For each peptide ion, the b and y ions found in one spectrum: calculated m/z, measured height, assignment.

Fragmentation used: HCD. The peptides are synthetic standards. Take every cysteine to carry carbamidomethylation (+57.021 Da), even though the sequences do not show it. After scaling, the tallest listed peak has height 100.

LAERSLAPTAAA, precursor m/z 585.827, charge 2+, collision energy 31
161.092	32	y2
185.128	7	b2
232.129	6	y3
333.177	2	y4
371.216	5	b7^2
419.743	12	b8^2
430.230	28	y5
470.272	29	b4
501.267	5	y6
505.785	25	b10^2
541.304	7	b11^2
557.304	4	b5
670.388	16	b6
741.425	100	b7
939.526	24	b9
986.527	3	y10
1010.563	37	b10
1057.564	1	y11
1081.600	2	b11

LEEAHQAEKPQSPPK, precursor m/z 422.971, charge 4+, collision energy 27
147.113	25	y1
243.134	47	b2
244.166	31	y2
290.640	6	b5^2
327.184	69	y6^2
341.218	56	y3
391.232	16	y7^2
416.223	62	y11^3
428.250	28	y4
439.902	41	y12^3
450.221	3	b12^3
455.753	6	y8^2
482.572	3	b13^3
482.916	78	y13^3
491.272	41	y9^2
514.923	6	b14^3
525.930	100	y14^3
555.301	38	y10^2
556.309	16	y5
580.273	6	b5
623.831	34	y11^2
653.362	94	y6
659.349	34	y12^2
723.870	6	y13^2
781.457	9	y7
910.499	3	y8
981.536	6	y9

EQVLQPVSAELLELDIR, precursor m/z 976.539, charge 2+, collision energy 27
175.119	1	y1
258.108	18	b2
288.203	9	y2
357.177	24	b3
403.230	3	y3
470.261	11	b4
516.314	3	y4
598.320	11	b5
645.357	5	y5
677.882	5	y12^2
741.912	2	y13^2
758.441	3	y6
794.441	2	b7
871.525	3	y7
1000.567	4	y8
1071.604	4	y9
1158.636	11	y10
1257.705	3	y11
1354.758	100	y12
1482.816	15	y13
1595.900	8	y14
1694.969	2	y15

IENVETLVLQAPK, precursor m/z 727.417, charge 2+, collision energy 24
147.113	8	y1
243.134	46	b2
244.166	29	y2
315.203	31	y3
357.177	53	b3
443.261	17	y4
456.245	29	b4
556.345	36	y5
585.288	9	b5
606.353	5	y11^2
655.414	37	y6
670.875	2	y12^2
686.336	5	b6
768.498	24	y7
799.420	5	b7
869.545	57	y8
898.488	11	b8
998.588	100	y9
1011.572	8	b9
1097.656	28	y10
1139.631	3	b10
1210.668	3	b11
1211.699	49	y11
1340.742	5	y12

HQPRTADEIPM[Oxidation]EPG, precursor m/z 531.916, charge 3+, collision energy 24
173.092	100	y2
266.125	12	b2
302.135	4	y3
403.699	2	b7^2
468.220	9	b8^2
524.762	40	b9^2
546.223	5	y5
573.289	6	b10^2
646.806	30	b11^2
711.328	95	b12^2
806.390	2	b7
935.433	4	b8
1048.517	25	b9

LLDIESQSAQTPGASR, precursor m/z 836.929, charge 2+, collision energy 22
175.119	4	y1
227.175	5	b2
262.151	10	y2
333.188	2	y3
342.202	14	b3
390.210	3	y4
455.286	9	b4
487.262	100	y5
584.329	17	b5
588.310	45	y6
666.331	5	y13^2
671.361	6	b6
716.369	21	y7
723.845	6	y14^2
780.387	1	y15^2
787.406	21	y8
799.420	15	b7
874.438	34	y9
886.452	11	b8
957.489	10	b9
1002.496	12	y10
1085.547	21	b10
1089.528	30	y11
1186.595	42	b11
1218.571	17	y12
1331.655	2	y13
1411.706	4	b14
1446.682	3	y14
1498.738	1	b15

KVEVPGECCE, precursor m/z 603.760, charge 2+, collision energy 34
148.060	21	y1
228.171	8	b2
308.091	58	y2
357.213	20	b3
370.203	3	b7^2
456.282	67	b4
468.122	33	y3
553.334	4	b5
597.164	1	y4
610.356	8	b6
654.186	3	y5
739.398	20	b7
751.239	100	y6
850.307	5	y7
899.429	8	b8
1059.460	2	b9

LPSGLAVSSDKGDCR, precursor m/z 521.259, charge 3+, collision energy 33
175.119	7	y1
211.144	11	b2
318.150	6	y5^2
335.150	24	y2
355.198	9	b4
375.664	2	y6^2
419.180	5	y7^2
450.177	2	y3
462.696	17	y8^2
507.198	26	y4
512.230	14	y9^2
539.319	2	b6
547.748	31	y10^2
604.290	11	y11^2
632.801	39	y12^2
635.293	19	y5
676.317	100	y13^2
724.844	42	y14^2
750.320	8	y6
837.352	13	y7
924.384	45	y8
1023.452	16	y9
1094.490	11	y10
1207.574	1	y11

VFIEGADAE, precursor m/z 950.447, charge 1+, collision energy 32
148.060	7	y1
219.098	11	y2
247.144	100	b2
334.124	7	y3
360.228	21	b3
405.162	10	y4
462.183	5	y5
489.271	8	b4
546.292	4	b5
591.226	10	y6
617.329	4	b6
704.310	6	y7
732.356	6	b7
803.393	1	b8

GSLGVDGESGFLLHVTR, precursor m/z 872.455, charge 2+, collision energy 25
175.119	15	y1
258.145	7	b3
276.167	40	y2
315.166	45	b4
375.235	44	y3
414.235	28	b5
512.294	89	y4
515.296	3	y9^2
529.262	25	b6
586.283	3	b7
608.328	22	y11^2
625.378	43	y5
665.841	29	y12^2
715.326	10	b8
715.375	18	y13^2
734.875	4	b15^2
738.462	27	y6
743.886	83	y14^2
800.428	61	y15^2
802.358	9	b9
843.944	11	y16^2
859.379	2	b10
885.531	14	y7
942.552	42	y8
1006.448	5	b11
1029.584	71	y9
1119.532	9	b12
1158.627	17	y10
1215.648	72	y11
1232.616	11	b13
1330.675	100	y12
1369.675	15	b14
1429.743	11	y13
1468.743	14	b15
1486.765	15	y14
1569.791	5	b16

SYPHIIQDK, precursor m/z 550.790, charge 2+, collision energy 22
147.113	1	y1
251.103	7	b2
377.216	1	y6^2
425.743	100	y7^2
485.214	1	b4
503.282	2	y4
507.274	2	y8^2
598.298	1	b5
616.366	3	y5
753.425	2	y6
850.478	15	y7

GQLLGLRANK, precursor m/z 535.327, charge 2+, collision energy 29
147.113	6	y1
186.087	100	b2
261.156	1	y2
299.171	57	b3
329.703	1	y6^2
332.193	2	y3
386.245	9	y7^2
442.787	30	y8^2
488.294	6	y4
506.817	3	y9^2
601.378	8	y5
658.399	87	y6
738.462	4	b7
771.484	75	y7
809.499	3	b8
884.568	48	y8
923.542	8	b9

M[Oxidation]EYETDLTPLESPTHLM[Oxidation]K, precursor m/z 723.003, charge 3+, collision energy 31
147.113	7	y1
277.085	47	b2
294.148	15	y2
371.699	11	y6^2
407.232	14	y3
415.215	9	y7^2
440.149	53	b3
536.279	13	y9^2
544.291	16	y4
569.191	20	b4
584.805	88	y10^2
635.329	11	y11^2
645.339	8	y5
670.239	8	b5
742.392	55	y6
785.266	51	b6
829.424	56	y7
898.350	15	b7
958.466	58	y8
999.398	10	b8
1071.550	29	y9
1168.603	100	y10
1269.651	11	y11